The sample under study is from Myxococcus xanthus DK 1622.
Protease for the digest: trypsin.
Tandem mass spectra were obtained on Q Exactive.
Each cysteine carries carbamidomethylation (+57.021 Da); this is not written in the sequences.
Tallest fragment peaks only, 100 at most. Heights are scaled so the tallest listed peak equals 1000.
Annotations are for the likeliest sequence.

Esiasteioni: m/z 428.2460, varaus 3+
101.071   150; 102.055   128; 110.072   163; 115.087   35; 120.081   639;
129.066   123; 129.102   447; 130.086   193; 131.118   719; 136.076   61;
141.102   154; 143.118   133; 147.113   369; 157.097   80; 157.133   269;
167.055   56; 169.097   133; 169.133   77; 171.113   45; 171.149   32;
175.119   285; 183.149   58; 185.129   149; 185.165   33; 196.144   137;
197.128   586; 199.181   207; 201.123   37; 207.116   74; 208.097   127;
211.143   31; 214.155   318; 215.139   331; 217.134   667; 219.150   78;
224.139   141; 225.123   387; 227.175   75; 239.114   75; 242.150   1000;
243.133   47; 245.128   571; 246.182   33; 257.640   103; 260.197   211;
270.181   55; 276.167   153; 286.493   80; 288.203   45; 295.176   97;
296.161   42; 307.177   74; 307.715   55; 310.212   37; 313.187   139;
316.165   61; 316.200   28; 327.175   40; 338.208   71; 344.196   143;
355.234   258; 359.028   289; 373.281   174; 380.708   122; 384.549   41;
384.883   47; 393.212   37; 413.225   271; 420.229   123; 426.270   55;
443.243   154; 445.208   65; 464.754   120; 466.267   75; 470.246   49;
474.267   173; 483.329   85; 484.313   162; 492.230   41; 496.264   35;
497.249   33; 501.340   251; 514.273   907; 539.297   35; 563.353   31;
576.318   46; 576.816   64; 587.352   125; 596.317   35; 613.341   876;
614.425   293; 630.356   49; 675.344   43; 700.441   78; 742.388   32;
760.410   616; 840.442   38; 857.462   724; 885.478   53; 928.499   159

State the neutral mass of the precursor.
The expression (m/z − 1.00728) × 3 evaluates to 1281.716 Da.

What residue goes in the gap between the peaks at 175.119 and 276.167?
Observed difference: 101.048. Matching residue: threonine (T). Residue mass: 101.048.

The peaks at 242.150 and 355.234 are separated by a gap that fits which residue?
A gap of 113.084 fits leucine or isoleucine (L/I), residue mass 113.084.

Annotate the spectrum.
| m/z | ion |
|---|---|
| 175.12 | y1 |
| 276.17 | y2 |
| 413.23 | y3 |
| 207.12 | y3++ |
| 514.27 | y4 |
| 257.64 | y4++ |
| 613.34 | y5 |
| 307.18 | y5++ |
| 760.41 | y6 |
| 380.71 | y6++ |
| 857.46 | y7 |
| 928.50 | y8 |
| 464.75 | y8++ |
| 242.15 | b2 |
| 355.23 | b3 |
| 426.27 | b4 |
| 496.26 | y4-H2O |
| 497.25 | y4-NH3 |
| 596.32 | y5-NH3 |
| 840.44 | y7-NH3 |
| 420.23 | y7-H2O++ |
| 576.32 | y10-H2O++ |
| 576.82 | y10-NH3++ |
| 224.14 | b2-H2O |
| 225.12 | b2-NH3 |
| 338.21 | b3-NH3 |
| 214.16 | a2 |
| 141.10 | internal-AP-CO |
| 157.13 | internal-LA-CO |
| 169.10 | internal-AP |
| 185.13 | internal-LA |
| 201.12 | internal-VT |
| 217.13 | internal-PF-CO |
| 239.11 | internal-TH |
| 245.13 | internal-PF |
| 313.19 | internal-QLA |
| 316.17 | internal-APF |
| 344.20 | internal-PFV |
| 101.07 | immonium Q |
| 110.07 | immonium H |
| 120.08 | immonium F |

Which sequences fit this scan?
IQLAPFVTHTR (0.99)

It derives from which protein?
S-(hydroxymethyl)glutathione dehydrogenase (MXAN_7094, Q1CWL6), residues 335 to 345.

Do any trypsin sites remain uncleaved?
No missed cleavages.

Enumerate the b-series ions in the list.
b2, b3 and b4.

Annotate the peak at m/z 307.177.
Assignment for m/z 307.177: y5++, i.e. the last 5 residues (VTHTR), charge 2+.